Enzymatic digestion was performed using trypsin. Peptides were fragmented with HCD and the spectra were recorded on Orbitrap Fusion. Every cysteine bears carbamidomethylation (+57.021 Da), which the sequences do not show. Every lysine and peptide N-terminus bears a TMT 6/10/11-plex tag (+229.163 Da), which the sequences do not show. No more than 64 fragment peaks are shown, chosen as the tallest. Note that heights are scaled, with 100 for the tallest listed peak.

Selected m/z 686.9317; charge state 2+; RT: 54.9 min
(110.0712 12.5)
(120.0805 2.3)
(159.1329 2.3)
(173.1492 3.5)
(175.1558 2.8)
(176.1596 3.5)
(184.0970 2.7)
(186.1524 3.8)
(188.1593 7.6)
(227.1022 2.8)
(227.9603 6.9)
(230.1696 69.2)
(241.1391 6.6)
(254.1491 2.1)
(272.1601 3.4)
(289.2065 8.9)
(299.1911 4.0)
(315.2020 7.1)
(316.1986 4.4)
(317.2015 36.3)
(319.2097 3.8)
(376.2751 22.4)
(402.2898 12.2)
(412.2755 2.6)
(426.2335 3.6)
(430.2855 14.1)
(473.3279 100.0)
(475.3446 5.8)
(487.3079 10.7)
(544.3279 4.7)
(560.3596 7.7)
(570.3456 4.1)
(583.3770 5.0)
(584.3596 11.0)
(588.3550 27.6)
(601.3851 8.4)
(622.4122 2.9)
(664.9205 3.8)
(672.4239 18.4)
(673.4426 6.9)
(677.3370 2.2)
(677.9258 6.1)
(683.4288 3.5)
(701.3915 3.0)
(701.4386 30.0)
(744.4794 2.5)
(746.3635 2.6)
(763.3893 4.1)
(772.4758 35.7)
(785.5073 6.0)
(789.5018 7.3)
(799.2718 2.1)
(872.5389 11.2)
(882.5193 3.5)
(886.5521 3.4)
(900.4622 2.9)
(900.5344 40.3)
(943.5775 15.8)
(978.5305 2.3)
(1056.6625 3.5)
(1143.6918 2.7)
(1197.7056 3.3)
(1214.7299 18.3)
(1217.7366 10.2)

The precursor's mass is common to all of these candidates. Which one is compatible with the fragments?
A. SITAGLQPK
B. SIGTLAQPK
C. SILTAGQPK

Candidate B: SIGTLAQPK. Tally of matched b and y ions: 9 for A, 15 for B and 9 for C.

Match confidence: almost certain
Peak identities: tag ion at 230.1696, int. IGT-H2O at 254.1491, int. IGT at 272.1601, a1 at 289.2065, b1 at 317.2015, y1 at 376.2751, a2 at 402.2898, b2-H2O at 412.2755, b2 at 430.2855, y2 at 473.3279, b3 at 487.3079, a4 at 560.3596, b4-H2O at 570.3456, y3-H2O at 583.3770, y3-NH3 at 584.3596, b4 at 588.3550, y3 at 601.3851, y4 at 672.4239, a5 at 673.4426, precursor-H2O^2 at 677.9258, b5-H2O at 683.4288, b5 at 701.4386, a6 at 744.4794, b6 at 772.4758, y5 at 785.5073, a7 at 872.5389, b7-H2O at 882.5193, y6 at 886.5521, b7 at 900.5344, y7 at 943.5775, y8 at 1056.6625